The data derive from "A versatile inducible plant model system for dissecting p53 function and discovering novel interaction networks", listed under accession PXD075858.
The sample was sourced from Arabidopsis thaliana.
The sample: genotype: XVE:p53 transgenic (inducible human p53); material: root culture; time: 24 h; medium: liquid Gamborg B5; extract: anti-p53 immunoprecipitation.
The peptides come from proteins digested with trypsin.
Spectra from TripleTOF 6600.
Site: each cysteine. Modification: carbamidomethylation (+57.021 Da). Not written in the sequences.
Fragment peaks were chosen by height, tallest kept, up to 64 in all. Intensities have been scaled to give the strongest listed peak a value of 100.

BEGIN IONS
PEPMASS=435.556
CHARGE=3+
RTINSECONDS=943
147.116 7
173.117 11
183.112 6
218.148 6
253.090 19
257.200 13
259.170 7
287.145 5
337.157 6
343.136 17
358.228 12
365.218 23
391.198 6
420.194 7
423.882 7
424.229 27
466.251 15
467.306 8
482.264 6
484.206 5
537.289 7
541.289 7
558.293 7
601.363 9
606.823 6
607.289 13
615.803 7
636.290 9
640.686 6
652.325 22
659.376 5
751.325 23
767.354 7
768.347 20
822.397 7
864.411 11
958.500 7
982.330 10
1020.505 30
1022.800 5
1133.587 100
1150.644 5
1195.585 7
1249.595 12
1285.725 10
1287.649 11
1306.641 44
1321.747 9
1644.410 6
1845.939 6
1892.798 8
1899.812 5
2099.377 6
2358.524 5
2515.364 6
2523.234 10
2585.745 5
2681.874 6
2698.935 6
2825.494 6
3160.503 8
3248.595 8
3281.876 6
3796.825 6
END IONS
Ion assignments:
218.148: y2 +AK
365.218: y3 +F
183.112: y3^2
652.325: y6 +DAT
767.354: y7 +D
864.411: y8 +P
1020.505: y9 +R
1133.587: y10 +L
558.293: y10-H2O^2
615.803: y11-NH3^2
424.229: b4-NH3
751.325: b7-NH3
391.198: internal ATFA
What it could be:
1. GNLRPDDATFAK [0.99]
Modifications: none; Intensity explained: 38%; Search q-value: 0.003; Measured neutral mass: 1303.646 Da; Order taken from the database: G1-N2, D7-T9, A11-K12